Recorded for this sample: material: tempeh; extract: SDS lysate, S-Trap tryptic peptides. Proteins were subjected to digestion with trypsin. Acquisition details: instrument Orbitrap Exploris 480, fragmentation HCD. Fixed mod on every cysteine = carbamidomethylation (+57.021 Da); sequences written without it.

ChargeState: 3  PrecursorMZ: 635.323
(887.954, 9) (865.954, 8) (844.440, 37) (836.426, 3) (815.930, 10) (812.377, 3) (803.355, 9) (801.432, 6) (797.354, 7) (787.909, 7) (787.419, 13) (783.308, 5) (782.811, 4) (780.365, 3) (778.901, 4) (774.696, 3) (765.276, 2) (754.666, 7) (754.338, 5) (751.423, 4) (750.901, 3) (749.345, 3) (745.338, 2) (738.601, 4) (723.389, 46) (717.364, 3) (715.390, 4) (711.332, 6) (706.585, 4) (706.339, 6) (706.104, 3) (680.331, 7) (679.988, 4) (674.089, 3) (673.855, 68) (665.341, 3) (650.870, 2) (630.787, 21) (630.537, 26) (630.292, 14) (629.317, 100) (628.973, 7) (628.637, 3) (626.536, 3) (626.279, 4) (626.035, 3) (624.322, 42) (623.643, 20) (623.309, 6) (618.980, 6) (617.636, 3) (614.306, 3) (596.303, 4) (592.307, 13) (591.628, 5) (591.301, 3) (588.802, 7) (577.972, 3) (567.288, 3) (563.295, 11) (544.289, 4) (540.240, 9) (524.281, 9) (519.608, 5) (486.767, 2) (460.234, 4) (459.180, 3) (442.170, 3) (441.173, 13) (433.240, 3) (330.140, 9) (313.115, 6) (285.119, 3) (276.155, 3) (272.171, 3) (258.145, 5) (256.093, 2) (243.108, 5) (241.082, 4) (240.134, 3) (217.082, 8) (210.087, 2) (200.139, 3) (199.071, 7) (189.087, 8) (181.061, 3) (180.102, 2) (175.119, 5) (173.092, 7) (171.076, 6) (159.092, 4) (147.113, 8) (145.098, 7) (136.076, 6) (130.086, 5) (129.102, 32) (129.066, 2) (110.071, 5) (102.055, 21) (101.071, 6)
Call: ESGGQVVAEKGRETETAR, very high, 99%
Modifications: none
Elemental formula: C76H130N26O31
Calculated mass: 1902.9395 Da
Share of listed intensity explained: 59%
Backbone bonds with an ion: 12 of 17
Measured neutral mass: 1902.947 Da
Stretches of unproven order: G11-R12, E13-A17
Peaks accounted for: 629.32 precursor-H2O^3+; 673.86 y12^2+; 723.39 y13^2+; 624.32 y11^2+; 844.44 y16^2+; 102.06 a1; 441.17 b5-H2O; 787.42 y14^2+; 592.31 y17^3+; 563.30 y16^3+; 815.93 y15^2+; 330.14 internal SGGQ; 540.24 b6-H2O; 887.95 y17^2+; 524.28 y9^2+; 189.09 a2; 217.08 b2; 588.80 y10^2+; 199.07 b2-H2O; 173.09 internal TA; 145.10 internal TA-CO; 711.33 b8-NH3; 101.07 imm Q; 313.12 b4-H2O; 706.34 y6; 175.12 y1; 258.15 internal EK; 243.11 internal GGQ; 460.23 y8^2+; 544.29 y15^3+; 778.90 y14-NH3^2+; 591.30 b12-NH3^2+; 240.13 internal EK-H2O; 459.18 b5; 665.34 y12-NH3^2+; 256.09 b3-H2O